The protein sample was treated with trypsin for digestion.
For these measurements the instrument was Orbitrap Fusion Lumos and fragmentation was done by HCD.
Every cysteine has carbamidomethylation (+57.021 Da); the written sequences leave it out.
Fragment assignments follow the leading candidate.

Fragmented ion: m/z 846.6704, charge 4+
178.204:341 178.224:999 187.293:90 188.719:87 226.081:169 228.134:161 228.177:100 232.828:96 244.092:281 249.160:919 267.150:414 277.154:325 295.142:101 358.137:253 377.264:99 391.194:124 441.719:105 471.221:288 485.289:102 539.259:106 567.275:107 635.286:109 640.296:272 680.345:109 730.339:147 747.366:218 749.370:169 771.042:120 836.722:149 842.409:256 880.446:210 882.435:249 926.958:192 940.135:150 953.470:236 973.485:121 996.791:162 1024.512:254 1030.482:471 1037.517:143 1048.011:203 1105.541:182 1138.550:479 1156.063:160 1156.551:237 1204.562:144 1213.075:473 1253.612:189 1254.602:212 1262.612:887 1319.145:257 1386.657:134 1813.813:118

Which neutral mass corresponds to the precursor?
With 1.00728 as the proton mass, (m/z − 1.00728) × 4 = 3382.652 Da.

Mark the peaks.
| m/z | ion |
|---|---|
| 226.081 | internal NE-H2O |
| 228.134 | internal IN |
| 244.092 | internal NE |
| 249.160 | a2 |
| 277.154 | b2 |
| 358.137 | internal NEN |
| 391.194 | b3 |
| 441.719 | y7 2+ |
| 471.221 | internal INEN |
| 539.259 | y5 |
| 640.296 | y6 |
| 730.339 | b6-NH3 |
| 747.366 | b6 |
| 771.042 | y20 3+ |
| 842.409 | precursor-NH3 4+ |
| 882.435 | y7 |
| 926.958 | y16 2+ |
| 953.470 | y8 |
| 1024.512 | y9 |
| 1048.011 | y18 2+ |
| 1105.541 | y19 2+ |
| 1138.550 | y10 |
| 1156.063 | y20 2+ |
| 1204.562 | y21-NH3 2+ |
| 1213.075 | y21 2+ |
| 1253.612 | y22-H2O 2+ |
| 1262.612 | y22 2+ |
| 1319.145 | y23 2+ |

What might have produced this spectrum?
YINENLIVNTDELGRDCLINAAK(gg)TSMSSK
Confidence in the match: high
Alternative assignments: none

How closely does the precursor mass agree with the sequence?
The deviation from the calculated m/z of 846.6697 is +0.8 ppm.

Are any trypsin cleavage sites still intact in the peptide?
1, on the C-terminal side of R15.

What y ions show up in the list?
y5, y6, y7, y8, y9, y10, y16, y18, y19, y20, y21, y22 and y23.

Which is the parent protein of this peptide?
T-complex protein 1 subunit alpha (TCP1, P17987), residues 131 to 159.